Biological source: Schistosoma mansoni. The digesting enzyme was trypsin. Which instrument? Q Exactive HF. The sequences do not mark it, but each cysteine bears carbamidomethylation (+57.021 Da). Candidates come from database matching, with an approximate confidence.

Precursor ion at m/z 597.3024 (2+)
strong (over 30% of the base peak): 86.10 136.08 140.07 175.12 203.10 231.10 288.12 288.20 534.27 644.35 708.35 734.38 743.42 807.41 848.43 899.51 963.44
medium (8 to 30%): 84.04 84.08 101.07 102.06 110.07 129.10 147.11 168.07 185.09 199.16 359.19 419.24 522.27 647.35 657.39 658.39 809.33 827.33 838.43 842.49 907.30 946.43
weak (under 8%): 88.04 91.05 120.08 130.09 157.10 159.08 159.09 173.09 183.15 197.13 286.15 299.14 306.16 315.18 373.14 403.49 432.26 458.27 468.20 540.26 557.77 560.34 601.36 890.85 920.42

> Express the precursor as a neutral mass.
It comes to 1192.590 Da, via (m/z − 1.00728) × 2.

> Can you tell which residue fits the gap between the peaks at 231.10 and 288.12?
Observed difference: 57.02. Matching residue: glycine (G). Residue mass: 57.02.

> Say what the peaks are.
y6-CH4SO 743.42; a2 203.10; y8-CH4SO 899.51; y6 807.41; y5-CH4SO 644.35; y5 708.35; b2 231.10; y1 175.12; b3 288.12; imm. E-H2O 84.04; y4 522.27; imm. E 102.06; y7-CH4SO 842.49; y4-CH4SO 458.27; imm. W 159.09

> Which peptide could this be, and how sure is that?
TEGVVWVM(+15.99)TR
Confidence in the match: secure, 99%
Likely interfering peptide: TEDNSLDLMR (2+, m/z 597.28): y2 306.16; y3 419.24; y4 534.27; y5 647.35; y6 734.38; y7 848.43